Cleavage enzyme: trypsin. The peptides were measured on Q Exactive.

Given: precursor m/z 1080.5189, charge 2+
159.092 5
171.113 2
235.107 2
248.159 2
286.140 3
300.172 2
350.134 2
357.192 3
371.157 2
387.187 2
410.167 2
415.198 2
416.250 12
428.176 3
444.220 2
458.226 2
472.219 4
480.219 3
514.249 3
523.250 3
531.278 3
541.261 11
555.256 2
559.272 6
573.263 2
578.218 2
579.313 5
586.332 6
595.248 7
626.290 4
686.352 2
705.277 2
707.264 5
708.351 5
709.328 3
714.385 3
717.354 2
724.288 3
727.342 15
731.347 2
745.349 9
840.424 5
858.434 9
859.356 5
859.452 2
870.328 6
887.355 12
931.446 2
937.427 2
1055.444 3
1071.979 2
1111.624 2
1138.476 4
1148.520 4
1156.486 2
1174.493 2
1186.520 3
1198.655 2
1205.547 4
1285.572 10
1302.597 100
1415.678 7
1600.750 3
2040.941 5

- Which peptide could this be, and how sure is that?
  TATDGLWIPGPNNDEYPATK
Estimated confidence: almost certain
Other contenders: n/a

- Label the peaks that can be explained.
  y2+ 248.159
y4+ 416.250
y5+ 579.313
y6+ 708.351
y8+ 937.427
y10+ 1148.520
y11+ 1205.547
y12+ 1302.597
y13+ 1415.678
b6+ 559.272
b7+ 745.349
b8+ 858.434
y12-NH3+ 1285.572
b4-H2O+ 371.157
b5-H2O+ 428.176
b6-H2O+ 541.261
b7-H2O+ 727.342
b8-H2O+ 840.424
a6+ 531.278
a7+ 717.354
internal GL 171.113
internal DGL 286.140
internal LW 300.172
internal GLW 357.192
internal TDGL 387.187
internal DGLW 472.219
internal PGPNN 480.219
internal PGPNND 595.248
Imm-W 159.092